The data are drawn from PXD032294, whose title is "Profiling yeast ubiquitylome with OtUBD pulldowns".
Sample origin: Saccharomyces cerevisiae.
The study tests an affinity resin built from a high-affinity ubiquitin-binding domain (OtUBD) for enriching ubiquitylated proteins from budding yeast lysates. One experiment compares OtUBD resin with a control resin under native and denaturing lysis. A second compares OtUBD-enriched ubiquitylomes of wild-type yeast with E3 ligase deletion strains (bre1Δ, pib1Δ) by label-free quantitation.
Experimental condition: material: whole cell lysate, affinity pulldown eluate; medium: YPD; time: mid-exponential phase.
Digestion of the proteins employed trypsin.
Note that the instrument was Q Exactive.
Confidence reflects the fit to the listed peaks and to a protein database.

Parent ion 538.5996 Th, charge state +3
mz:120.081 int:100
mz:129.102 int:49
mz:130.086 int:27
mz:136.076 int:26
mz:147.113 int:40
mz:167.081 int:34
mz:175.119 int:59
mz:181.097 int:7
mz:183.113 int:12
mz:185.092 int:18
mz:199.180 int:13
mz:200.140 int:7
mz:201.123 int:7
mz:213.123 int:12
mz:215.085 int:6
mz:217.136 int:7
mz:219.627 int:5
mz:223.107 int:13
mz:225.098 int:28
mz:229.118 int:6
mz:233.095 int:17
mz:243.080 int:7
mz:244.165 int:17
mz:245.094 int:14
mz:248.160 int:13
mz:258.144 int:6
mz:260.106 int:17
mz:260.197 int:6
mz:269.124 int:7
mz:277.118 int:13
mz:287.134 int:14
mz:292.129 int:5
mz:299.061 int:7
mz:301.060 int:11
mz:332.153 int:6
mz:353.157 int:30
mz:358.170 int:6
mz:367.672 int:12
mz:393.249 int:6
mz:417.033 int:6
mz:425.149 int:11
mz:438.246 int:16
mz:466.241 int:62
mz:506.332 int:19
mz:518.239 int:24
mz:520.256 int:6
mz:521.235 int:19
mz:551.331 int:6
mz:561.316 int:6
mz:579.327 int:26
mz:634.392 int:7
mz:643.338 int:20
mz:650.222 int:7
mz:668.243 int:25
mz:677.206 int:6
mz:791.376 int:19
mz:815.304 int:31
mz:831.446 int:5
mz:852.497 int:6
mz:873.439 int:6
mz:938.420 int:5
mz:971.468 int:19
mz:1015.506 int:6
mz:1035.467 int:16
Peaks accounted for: y1+ +K at 147.113, y2+ +I at 260.197, y7+ at 791.376, y8+ +M[Oxidation] at 938.420, y9+ +P at 1035.467, y9++ at 518.239, b2+ +HS at 225.098, b3+ +Q at 353.157, b4+ +I at 466.241, b5+ +L at 579.327, y1-H2O+ at 129.102, y1-NH3+ at 130.086, y9-CH4SO+ at 971.468, a4+ at 438.246, a5+ at 551.331, internal PM[Oxidation]DDSD at 677.206
Putative peptide: HSQILPM[Oxidation]DDSDVIK
Reliability: 99%
Lower-ranked matches: none found
Modified residues: oxidation on M7
Elemental formula: C68H112N18O25S
Matched intensity: 35%
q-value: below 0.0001
Species: Saccharomyces cerevisiae
Neutral mass: 1612.777 Da
Order not shown by the fragments: H1-S2, D8-V12